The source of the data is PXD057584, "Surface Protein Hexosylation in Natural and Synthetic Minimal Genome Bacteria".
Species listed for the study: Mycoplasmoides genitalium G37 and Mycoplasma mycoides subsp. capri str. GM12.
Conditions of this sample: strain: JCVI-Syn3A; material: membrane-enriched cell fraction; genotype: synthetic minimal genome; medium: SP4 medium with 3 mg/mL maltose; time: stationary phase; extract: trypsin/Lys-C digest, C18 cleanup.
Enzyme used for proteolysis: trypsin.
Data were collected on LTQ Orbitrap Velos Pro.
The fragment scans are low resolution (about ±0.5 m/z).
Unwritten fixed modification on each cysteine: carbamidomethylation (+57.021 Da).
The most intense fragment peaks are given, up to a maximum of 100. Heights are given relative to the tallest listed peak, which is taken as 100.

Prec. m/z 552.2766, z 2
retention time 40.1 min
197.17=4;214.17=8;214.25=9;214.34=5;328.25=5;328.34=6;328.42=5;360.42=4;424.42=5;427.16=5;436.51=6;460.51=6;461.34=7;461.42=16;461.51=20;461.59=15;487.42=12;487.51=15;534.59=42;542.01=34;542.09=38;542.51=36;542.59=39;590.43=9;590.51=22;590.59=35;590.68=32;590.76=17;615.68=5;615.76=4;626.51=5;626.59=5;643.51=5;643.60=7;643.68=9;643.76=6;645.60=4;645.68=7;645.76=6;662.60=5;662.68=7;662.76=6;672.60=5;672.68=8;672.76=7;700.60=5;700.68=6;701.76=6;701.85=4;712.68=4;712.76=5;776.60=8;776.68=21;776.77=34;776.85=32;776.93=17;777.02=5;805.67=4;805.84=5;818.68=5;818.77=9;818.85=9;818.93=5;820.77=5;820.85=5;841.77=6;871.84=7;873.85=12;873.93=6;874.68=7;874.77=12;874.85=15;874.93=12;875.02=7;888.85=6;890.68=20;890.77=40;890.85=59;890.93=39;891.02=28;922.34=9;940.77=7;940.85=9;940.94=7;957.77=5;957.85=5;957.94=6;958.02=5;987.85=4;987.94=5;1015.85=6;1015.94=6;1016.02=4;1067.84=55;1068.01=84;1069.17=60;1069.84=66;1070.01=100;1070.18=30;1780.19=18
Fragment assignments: 360.42 y3+, 461.51 y4+, 590.59 y5+, 776.77 y6+, 890.85 y7+, 214.25 b2+, 328.34 b3+, 643.68 b5+, 957.94 b8+, 873.85 y7-NH3+, 987.85 y8-NH3+, 626.51 b5-NH3+, 841.77 b7-NH3+, 940.85 b8-NH3+, 615.68 a5+
Proposed sequence: VNNWETNVK
Est. probability: 0.65